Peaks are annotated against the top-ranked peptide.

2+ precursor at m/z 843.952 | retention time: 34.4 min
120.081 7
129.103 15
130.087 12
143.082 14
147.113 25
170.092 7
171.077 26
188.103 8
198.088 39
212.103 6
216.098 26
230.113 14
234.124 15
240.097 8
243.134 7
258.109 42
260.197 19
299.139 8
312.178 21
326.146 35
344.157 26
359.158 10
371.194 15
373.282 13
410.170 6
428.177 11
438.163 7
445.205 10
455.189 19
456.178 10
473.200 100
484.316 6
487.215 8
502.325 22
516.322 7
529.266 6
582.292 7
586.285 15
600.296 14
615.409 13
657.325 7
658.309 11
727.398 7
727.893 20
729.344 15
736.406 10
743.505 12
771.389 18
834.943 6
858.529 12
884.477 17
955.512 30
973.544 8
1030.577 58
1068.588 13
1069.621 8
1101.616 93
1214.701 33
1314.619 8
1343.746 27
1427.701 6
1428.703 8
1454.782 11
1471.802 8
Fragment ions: 147.113 is y1 +K | 260.197 is y2 +I | 373.282 is y3 +L | 502.325 is y4 +E | 615.409 is y5 +I | 743.505 is y6 +K | 858.529 is y7 +D | 1030.577 is y9 +GD | 1101.616 is y10 +A | 1214.701 is y11 +I | 1343.746 is y12 +E | 1471.802 is y13 +Q | 736.406 is y13++ | 216.098 is b2 +(+57.02)-GT | 344.157 is b3 +Q | 473.200 is b4 +E | 586.285 is b5 +I | 657.325 is b6 +A | 1314.619 is b12 | 1427.701 is b13 +L | 129.103 is y1-H2O | 130.087 is y1-NH3 | 484.316 is y4-H2O | 1454.782 is y13-NH3 | 727.398 is y13-H2O++ | 727.893 is y13-NH3++ | 198.088 is b2-H2O | 326.146 is b3-H2O | 455.189 is b4-H2O | 456.178 is b4-NH3 | 188.103 is a2 | 445.205 is a4 | 834.943 is p-H2O++ | 212.103 is internal TQ-H2O | 230.113 is internal TQ | 240.097 is internal QE-H2O | 243.134 is internal EI | 258.109 is internal QE | 359.158 is internal TQE | 371.194 is internal QEI | 1428.703 is b13 isotope
Best candidate: (+57.02)-GTQEIAGDDKIELIK
Assignment confidence: 0.70
Competing matches: nothing close

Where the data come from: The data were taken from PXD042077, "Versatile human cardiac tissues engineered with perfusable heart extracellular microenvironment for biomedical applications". Derived from Sus scrofa domesticus. Recorded for this sample: material: decellularized heart extracellular matrix hydrogel. enzyme=trypsin. Tandem mass spectra were obtained on Q Exactive HF by means of HCD fragmentation.